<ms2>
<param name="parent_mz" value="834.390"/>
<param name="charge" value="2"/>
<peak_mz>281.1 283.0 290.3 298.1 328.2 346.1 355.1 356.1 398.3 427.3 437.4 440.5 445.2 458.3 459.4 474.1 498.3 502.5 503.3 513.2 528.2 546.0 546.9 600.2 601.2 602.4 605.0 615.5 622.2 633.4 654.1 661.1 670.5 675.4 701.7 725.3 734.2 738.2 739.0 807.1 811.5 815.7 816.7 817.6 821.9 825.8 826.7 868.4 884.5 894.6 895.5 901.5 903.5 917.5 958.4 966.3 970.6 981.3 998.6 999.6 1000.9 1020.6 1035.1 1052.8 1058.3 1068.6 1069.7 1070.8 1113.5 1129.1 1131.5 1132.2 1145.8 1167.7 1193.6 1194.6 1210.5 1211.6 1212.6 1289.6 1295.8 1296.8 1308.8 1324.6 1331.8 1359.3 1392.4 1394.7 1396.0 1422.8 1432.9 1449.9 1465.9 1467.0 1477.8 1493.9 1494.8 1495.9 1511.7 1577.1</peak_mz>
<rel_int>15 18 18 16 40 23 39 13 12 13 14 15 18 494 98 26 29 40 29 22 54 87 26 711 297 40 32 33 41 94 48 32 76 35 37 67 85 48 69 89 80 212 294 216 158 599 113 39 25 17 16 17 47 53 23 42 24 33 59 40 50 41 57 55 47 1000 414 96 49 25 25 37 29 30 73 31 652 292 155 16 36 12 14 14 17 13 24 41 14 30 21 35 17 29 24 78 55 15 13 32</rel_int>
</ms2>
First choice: SNNFDGLNNPDIVAR plus a sodium ion in place of a proton (+21.982 Da), site not determined 0.70
Neutral mass: 1666.765 Da
Peak identities: {"y4+": 458.3, "y6+": 670.5, "y10+": 1068.6, "y13++": 734.2, "b5+": 600.2, "b8+": 884.5, "b11+": 1210.5, "b13+": 1422.8, "y3-NH3+": 328.2, "b4-H2O+": 445.2, "b9-NH3+": 981.3, "b11-NH3+": 1193.6, "prec-H2O++": 825.8, "y4+ iso1": 459.4, "b5+ iso1": 601.2, "y10+ iso1": 1069.7, "b11-NH3+ iso1": 1194.6, "b11+ iso1": 1211.6}

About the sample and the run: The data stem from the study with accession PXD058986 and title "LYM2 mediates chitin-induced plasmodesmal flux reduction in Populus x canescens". This sample is of Populus tremula x Populus alba origin. Sample conditions: strain: INRA 717-1B4; material: leaf; extract: chitin bead affinity pull-down, SDS-PAGE gel slice in-gel tryptic digest. The peptides come from proteins digested with trypsin. Data acquired on LTQ Orbitrap Velos. Fragments were measured at unit resolution, so match them within 0.5 m/z.